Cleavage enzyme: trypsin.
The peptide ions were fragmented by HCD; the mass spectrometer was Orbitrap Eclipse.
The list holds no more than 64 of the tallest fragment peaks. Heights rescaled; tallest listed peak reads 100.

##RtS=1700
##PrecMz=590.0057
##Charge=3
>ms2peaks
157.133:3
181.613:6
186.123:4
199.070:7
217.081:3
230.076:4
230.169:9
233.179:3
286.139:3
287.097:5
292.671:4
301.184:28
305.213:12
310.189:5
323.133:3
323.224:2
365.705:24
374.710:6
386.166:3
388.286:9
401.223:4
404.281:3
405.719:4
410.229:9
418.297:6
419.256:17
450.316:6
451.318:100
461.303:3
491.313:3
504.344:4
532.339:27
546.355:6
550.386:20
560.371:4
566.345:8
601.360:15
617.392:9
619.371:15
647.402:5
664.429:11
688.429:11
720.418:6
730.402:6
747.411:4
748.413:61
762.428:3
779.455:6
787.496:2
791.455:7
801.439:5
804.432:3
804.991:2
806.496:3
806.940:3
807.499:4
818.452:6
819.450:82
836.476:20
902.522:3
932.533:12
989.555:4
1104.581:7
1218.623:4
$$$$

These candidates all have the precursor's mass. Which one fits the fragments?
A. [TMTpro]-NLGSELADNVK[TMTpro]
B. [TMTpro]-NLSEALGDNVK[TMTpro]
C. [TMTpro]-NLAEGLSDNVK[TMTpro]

B

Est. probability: 0.99
Fragment ions: y1+ = 451.318 | y2+ = 550.386 | y3+ = 664.429 | y4+ = 779.455 | y5+ = 836.476 | b1+ = 419.256 | b2+ = 532.339 | b3+ = 619.371 | b4+ = 748.413 | b5+ = 819.450 | b6+ = 932.533 | b7+ = 989.555 | b8+ = 1104.581 | b9+ = 1218.623 | y3-NH3+ = 647.402 | y4-NH3+ = 762.428 | y5-NH3++ = 410.229 | b3-H2O+ = 601.360 | b4-H2O+ = 730.402 | b5-H2O+ = 801.439 | a2+ = 504.344 | a4+ = 720.418 | a5+ = 791.455 | int(SE-H2O) = 199.070 | int(SE) = 217.081 | int(DN) = 230.076 | int(LGD) = 286.139 | int(GDN) = 287.097 | int(GDNV) = 386.166 | tag ion = 305.213